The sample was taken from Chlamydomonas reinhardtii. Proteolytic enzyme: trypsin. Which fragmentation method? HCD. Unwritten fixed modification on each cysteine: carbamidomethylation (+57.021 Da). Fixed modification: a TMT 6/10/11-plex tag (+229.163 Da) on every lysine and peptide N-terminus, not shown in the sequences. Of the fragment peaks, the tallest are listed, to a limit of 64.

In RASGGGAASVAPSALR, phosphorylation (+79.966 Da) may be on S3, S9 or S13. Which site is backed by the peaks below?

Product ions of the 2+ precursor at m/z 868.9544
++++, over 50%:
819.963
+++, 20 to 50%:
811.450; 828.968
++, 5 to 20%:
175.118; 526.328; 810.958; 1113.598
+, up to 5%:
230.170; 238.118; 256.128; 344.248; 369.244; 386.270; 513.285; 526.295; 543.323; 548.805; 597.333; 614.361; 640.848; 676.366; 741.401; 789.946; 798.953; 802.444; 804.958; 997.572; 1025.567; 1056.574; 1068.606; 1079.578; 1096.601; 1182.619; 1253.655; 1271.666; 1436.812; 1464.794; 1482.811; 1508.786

The observation of y(12) at 1056.574 and y(13) at 1113.598 is consistent with S3 and inconsistent with S9. ion(s): y(5) at 543.323, y(6) at 614.361 and y(13) at 1113.598 | fits: S3 | does not fit: S13. RAS(ph)GGGAASVAPSALR, modified at S3.

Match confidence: 99%
Annotation: y(1) at 175.118, cleaved tag at 230.170, internal APS-H2O at 238.118, internal APS at 256.128, b(1) at 386.270, b(10)-H3PO4++ at 513.285, y(5)-NH3 at 526.295, b(3)-H3PO4 at 526.328, y(5) at 543.323, b(11)-H3PO4++ at 548.805, y(6)-NH3 at 597.333, y(6) at 614.361, b(13)-H3PO4++ at 640.848, b(14)-H3PO4++ at 676.366, p-H3PO4++ at 819.963, b(10)-H3PO4 at 1025.567, y(12) at 1056.574, b(11)-H3PO4 at 1096.601, y(13) at 1113.598, y(14)-H3PO4 at 1182.619, y(15)-H3PO4 at 1253.655